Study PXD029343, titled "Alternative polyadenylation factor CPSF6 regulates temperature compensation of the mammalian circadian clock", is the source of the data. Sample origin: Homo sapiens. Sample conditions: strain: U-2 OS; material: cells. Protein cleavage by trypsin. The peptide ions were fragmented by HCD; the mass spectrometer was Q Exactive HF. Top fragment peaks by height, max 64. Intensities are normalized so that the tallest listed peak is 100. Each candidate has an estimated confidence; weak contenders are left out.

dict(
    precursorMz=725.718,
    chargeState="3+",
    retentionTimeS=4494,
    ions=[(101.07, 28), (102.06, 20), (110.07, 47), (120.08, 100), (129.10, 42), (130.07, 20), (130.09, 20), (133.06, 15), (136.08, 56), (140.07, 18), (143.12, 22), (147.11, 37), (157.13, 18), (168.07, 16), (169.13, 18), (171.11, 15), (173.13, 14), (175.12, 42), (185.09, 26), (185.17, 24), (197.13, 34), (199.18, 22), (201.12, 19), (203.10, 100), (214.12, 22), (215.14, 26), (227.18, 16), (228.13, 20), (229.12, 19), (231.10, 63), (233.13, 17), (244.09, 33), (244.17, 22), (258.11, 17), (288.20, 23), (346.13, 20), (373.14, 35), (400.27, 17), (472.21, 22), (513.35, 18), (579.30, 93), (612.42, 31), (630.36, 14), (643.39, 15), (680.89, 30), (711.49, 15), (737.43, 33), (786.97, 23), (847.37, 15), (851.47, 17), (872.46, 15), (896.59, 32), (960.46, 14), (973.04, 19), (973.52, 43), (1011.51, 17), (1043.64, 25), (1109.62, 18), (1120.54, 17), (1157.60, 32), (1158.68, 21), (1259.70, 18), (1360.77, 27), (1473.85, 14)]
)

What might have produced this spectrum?
TEDQEVITTDFGQVVLRPK, 0.99

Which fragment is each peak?
F immonium	120.08
a2	203.10
b2	231.10
y1-18	129.10
y1	147.11
int EDQ	373.14
y13(2+)	737.43
y8	896.59
y5	612.42
y12(2+)	680.89
Q immonium	101.07
y12	1360.77
y9	1043.64
y14(2+)	786.97
y2	244.17
int DQEV	472.21
y10	1158.68
y1-17	130.09
E immonium	102.06
b3	346.13
y17(2+)	973.04
y4	513.35
y11	1259.70
y15(2+)	851.47
y3	400.27
y6	711.49
y11(2+)	630.36
y13	1473.85

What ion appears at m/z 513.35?
The m/z 513.35 peak is y4, meaning the last 4 residues (LRPK), charge 1+.

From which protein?
Sickle tail protein homolog (KIAA1217, Q5T5P2), residues 1335 to 1353.